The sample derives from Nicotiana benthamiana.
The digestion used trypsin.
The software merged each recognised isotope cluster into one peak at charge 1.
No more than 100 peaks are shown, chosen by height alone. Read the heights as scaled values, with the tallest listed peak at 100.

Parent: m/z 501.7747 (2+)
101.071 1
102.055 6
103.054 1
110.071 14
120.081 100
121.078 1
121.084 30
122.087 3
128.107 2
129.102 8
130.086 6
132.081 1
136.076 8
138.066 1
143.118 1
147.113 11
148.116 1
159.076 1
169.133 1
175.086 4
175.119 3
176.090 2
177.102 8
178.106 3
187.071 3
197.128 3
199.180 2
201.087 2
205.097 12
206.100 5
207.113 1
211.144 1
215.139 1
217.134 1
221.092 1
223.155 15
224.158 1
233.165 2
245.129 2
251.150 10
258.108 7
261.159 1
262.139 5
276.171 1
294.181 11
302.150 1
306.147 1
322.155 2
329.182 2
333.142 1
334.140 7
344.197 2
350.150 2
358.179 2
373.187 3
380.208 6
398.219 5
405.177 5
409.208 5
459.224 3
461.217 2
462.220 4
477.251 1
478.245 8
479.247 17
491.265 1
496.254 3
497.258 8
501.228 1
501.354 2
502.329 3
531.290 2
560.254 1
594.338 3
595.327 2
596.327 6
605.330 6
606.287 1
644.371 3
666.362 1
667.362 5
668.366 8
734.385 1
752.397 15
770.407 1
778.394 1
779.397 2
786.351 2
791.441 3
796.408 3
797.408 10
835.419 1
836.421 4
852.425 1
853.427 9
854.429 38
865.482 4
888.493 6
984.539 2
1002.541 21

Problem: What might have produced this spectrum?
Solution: {"HIFPVFDK": 0.99}

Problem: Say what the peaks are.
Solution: [(120.081, "Imm-F"), (1002.541, "prec"), (223.155, "a2"), (752.397, "y6"), (110.071, "Imm-H"), (147.113, "y1"), (251.150, "b2"), (129.102, "y1-H2O"), (380.208, "b3-H2O"), (130.086, "y1-NH3"), (605.330, "y5"), (409.208, "y3"), (262.139, "y2"), (398.219, "b3"), (865.482, "y7"), (197.128, "int(PV)"), (459.224, "int(PVFD)"), (594.338, "b5"), (344.197, "int(FPV)"), (233.165, "int(IF-CO)"), (245.129, "int(FP)"), (734.385, "y6-H2O"), (217.134, "int(FP-CO)"), (169.133, "int(PV-CO)"), (261.159, "int(IF)"), (148.116, "y1 M+1"), (491.265, "int(FPVF)"), (224.158, "a2 M+1")]